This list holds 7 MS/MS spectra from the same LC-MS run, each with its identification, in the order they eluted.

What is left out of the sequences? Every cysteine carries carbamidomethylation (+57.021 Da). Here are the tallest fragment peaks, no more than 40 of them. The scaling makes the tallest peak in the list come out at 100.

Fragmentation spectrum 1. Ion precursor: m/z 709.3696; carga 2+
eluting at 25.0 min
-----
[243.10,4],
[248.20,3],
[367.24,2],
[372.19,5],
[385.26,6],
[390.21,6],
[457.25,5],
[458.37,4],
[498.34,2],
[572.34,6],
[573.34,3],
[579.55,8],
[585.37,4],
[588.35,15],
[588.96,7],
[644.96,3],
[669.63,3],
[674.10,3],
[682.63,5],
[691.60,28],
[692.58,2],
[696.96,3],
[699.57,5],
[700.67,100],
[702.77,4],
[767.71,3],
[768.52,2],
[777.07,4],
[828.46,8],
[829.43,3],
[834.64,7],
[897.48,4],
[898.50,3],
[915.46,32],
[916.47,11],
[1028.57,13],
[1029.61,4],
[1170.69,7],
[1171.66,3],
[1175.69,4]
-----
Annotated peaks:
y2 +TK: 248.20
y3 +H: 385.26
y4 +I: 498.34
y5 +S: 585.37
y7 +EN: 828.46
y8 +S: 915.46
y9 +L: 1028.57
y10 +F: 1175.69
y10++: 588.35
y11++ +L: 644.96
b2 +EL: 243.10
b3 +F: 390.21
b10: 1170.69
y3-H2O: 367.24
y8-H2O: 897.48
y10-H2O++: 579.55
b3-H2O: 372.19
b5-H2O: 572.34
prec-H2O++: 700.67
y7 isotope: 829.43
y8 isotope: 916.47
y9 isotope: 1029.61
b10 isotope: 1171.66
Peptide: ELFLSENSIHTK
Estimated probability: 99%
Theoretical neutral mass: 1416.7249 Da
Observed mass: 1416.725 Da

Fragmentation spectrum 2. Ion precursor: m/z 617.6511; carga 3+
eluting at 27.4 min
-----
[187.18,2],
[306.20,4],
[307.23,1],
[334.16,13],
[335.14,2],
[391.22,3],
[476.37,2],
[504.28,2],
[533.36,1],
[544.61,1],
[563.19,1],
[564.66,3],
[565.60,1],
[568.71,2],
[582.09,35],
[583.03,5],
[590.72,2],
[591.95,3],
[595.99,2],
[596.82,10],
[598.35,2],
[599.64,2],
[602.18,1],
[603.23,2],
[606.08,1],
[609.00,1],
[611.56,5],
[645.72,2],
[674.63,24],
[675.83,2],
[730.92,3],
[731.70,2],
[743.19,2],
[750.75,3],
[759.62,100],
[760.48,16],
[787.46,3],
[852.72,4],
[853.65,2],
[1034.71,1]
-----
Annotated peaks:
y14++: 674.63
y15++ +L: 730.92
y16++ +G: 759.62
y17+++ +W: 568.71
b2 +FW: 334.16
b3 +G: 391.22
b16-H2O++: 787.46
a2: 306.20
Peptide: FWGLGSDGTVGANKNSIK
Estimated probability: 90%
Theoretical neutral mass: 1849.9323 Da
Observed mass: 1849.931 Da

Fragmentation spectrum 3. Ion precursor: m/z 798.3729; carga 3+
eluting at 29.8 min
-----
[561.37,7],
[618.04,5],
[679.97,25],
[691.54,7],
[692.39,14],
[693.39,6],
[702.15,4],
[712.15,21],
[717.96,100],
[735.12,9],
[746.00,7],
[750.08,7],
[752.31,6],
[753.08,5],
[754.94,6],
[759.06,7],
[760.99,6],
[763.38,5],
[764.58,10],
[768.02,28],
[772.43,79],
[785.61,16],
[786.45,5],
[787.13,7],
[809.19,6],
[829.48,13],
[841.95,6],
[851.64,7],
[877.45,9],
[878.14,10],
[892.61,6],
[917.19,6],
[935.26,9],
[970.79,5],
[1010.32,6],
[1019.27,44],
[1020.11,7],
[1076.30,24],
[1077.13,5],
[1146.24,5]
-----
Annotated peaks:
y5: 561.37
y6 +M: 692.39
y7 +H: 829.48
y11++: 702.15
y12++ +T: 752.31
y13++ +I: 809.19
y14++ +H: 877.45
y15++ +D: 935.26
y16++ +A: 970.79
y17++ +P: 1019.27
y17+++: 679.97
y18++ +N: 1076.30
y18+++: 717.96
b14++: 851.64
b15++ +M: 917.19
y6 isotope: 693.39
Peptide: IENPADHITWNSWHMSGIER
Estimated probability: 99%
Theoretical neutral mass: 2392.1019 Da
Observed mass: 2392.097 Da

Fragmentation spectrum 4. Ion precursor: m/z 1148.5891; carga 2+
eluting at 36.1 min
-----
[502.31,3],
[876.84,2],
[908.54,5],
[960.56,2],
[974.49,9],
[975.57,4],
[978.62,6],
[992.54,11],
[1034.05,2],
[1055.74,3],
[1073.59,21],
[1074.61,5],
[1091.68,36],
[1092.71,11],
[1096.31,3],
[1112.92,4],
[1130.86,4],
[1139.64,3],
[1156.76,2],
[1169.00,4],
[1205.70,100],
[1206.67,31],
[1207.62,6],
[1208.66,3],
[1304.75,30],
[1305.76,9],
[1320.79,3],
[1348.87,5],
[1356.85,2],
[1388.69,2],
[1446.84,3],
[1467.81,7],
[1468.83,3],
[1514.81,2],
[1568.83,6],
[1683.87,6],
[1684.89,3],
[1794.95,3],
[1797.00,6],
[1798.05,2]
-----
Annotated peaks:
y4: 502.31
y8: 908.54
y11 +PAE: 1205.70
y12 +V: 1304.75
y13 +Y: 1467.81
y14 +T: 1568.83
y15 +D: 1683.87
y16 +L: 1797.00
y19++ +SLI: 1055.74
b9: 992.54
b10 +V: 1091.68
b13 +PAE: 1388.69
b17: 1794.95
b9-H2O: 974.49
b10-H2O: 1073.59
b15-H2O: 1514.81
prec-H2O++: 1139.64
b10 isotope: 1092.71
y11 isotope: 1206.67
y12 isotope: 1305.76
y13 isotope: 1468.83
y15 isotope: 1684.89
y16 isotope: 1798.05
Peptide: GESLILDTYVPAEGSYVLVDR
Estimated probability: 90%
Theoretical neutral mass: 2295.1634 Da
Observed mass: 2295.164 Da

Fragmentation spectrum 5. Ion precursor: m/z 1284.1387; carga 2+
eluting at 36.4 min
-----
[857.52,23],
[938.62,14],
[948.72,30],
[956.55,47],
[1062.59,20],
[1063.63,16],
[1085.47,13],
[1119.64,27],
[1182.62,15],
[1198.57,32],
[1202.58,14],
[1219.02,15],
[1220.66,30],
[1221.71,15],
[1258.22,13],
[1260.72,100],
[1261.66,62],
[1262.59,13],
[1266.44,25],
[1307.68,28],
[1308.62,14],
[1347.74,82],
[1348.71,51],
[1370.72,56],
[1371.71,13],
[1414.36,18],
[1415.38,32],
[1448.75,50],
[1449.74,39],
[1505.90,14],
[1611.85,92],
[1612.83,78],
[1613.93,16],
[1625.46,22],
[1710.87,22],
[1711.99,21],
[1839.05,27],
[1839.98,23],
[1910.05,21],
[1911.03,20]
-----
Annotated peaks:
y9: 1062.59
y11 +PT: 1260.72
y12 +S: 1347.74
y13 +T: 1448.75
y14 +Y: 1611.85
y15 +V: 1710.87
y17 +GA: 1839.05
y18 +A: 1910.05
b10: 857.52
b11 +V: 956.55
b12 +Y: 1119.64
b13 +T: 1220.66
b14 +S: 1307.68
b16 +PT: 1505.90
b11-H2O: 938.62
b13-H2O: 1202.58
y9 isotope: 1063.63
b13 isotope: 1221.71
y11 isotope: 1261.66
b14 isotope: 1308.62
y12 isotope: 1348.71
y13 isotope: 1449.74
y14 isotope: 1612.83
y15 isotope: 1711.99
y17 isotope: 1839.98
y18 isotope: 1911.03
Peptide: GMLDAAVAGAVYTSPTPDQVYEAIK
Estimated probability: 90%
Theoretical neutral mass: 2566.2625 Da
Observed mass: 2566.263 Da

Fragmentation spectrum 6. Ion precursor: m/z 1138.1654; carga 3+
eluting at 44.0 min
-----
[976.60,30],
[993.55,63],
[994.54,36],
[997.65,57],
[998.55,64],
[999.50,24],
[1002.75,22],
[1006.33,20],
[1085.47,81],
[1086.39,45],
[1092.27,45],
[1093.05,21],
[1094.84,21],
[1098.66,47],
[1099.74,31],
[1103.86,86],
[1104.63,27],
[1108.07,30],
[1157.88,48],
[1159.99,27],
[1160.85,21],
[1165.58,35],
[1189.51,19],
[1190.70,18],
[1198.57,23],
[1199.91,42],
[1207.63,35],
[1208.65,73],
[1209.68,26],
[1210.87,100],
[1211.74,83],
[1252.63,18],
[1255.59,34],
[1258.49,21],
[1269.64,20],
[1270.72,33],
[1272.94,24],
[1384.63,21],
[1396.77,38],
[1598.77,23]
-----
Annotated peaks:
y8: 998.55
y9 +S: 1085.47
y10 +L: 1198.57
y11 +G: 1255.59
y12 +E: 1384.63
y20++: 1103.86
y21++ +L: 1159.99
y22++ +T: 1210.87
b9: 993.55
b11 +TL: 1207.63
b21++: 1108.07
b9-NH3: 976.60
b19-H2O++: 1006.33
b24-H2O++: 1272.94
b9 isotope: 994.54
y8 isotope: 999.50
y9 isotope: 1086.39
Peptide: TVYEESANVTLGDAFGNLFEGLSFDDEDDDK
Estimated probability: 90%
Theoretical neutral mass: 3411.4790 Da
Observed mass: 3411.474 Da

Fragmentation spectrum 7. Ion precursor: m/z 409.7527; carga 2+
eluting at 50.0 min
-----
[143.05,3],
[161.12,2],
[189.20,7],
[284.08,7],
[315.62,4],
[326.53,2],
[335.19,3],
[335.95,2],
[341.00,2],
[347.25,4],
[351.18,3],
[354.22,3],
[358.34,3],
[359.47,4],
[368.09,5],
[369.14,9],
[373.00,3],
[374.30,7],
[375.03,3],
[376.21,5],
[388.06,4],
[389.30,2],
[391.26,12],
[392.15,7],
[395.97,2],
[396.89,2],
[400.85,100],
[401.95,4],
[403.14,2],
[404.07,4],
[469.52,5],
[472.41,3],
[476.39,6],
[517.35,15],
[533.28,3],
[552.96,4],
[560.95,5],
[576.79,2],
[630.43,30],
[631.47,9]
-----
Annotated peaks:
y3 +LSK: 347.25
y5 +GI: 517.35
y6 +I: 630.43
b2 +ST: 189.20
b5 +IGI: 472.41
a2: 161.12
prec-H2O++: 400.85
y6 isotope: 631.47
Peptide: STIGILSK
Estimated probability: 98%
Theoretical neutral mass: 817.4909 Da
Observed mass: 817.491 Da

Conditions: Sample from Eubacterium limosum. Digestion enzyme: trypsin. Measured on Orbitrap Fusion. Fragment tolerance: 0.5 m/z.